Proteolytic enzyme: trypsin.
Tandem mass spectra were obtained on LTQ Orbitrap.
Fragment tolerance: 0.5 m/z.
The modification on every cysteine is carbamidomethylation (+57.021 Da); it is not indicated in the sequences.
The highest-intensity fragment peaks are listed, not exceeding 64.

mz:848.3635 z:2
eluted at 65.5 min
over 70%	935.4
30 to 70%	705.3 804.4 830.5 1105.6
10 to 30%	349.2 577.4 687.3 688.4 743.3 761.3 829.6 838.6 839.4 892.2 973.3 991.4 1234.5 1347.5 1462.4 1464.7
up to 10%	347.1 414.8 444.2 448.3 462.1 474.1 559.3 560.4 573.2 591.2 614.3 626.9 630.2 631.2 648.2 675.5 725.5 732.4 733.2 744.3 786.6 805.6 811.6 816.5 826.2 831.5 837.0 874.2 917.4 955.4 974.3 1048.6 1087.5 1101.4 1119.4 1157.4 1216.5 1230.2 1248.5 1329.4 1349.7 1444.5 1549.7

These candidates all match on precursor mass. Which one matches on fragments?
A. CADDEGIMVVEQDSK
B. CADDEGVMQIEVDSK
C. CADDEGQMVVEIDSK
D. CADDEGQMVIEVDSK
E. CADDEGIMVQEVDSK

Which one? E, CADDEGIMVQEVDSK. Matched b and y ions: 21 for A, 19 for B, 15 for C, 19 for D and 25 for E.

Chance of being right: 99%
Matched peaks: 347.1 is b3 | 349.2 is y3 | 444.2 is b4-H2O | 448.3 is y4 | 462.1 is b4 | 559.3 is y5-H2O | 573.2 is b5-H2O | 577.4 is y5 | 591.2 is b5 | 630.2 is b6-H2O | 648.2 is b6 | 675.5 is y12^2 | 687.3 is y6-H2O | 705.3 is y6 | 743.3 is b7-H2O | 744.3 is b7-H2O isotope | 761.3 is b7 | 804.4 is y7 | 805.6 is y7 isotope | 839.4 is precursor-H2O^2 | 892.2 is b8 | 917.4 is y8-H2O | 935.4 is y8 | 973.3 is b9-H2O | 974.3 is b9-H2O isotope | 991.4 is b9 | 1048.6 is y9 | 1087.5 is y10-H2O | 1101.4 is b10-H2O | 1105.6 is y10 | 1119.4 is b10 | 1216.5 is y11-H2O | 1234.5 is y11 | 1248.5 is b11 | 1329.4 is b12-H2O | 1347.5 is b12 | 1349.7 is y12 | 1444.5 is b13-H2O | 1464.7 is y13 | 1549.7 is b14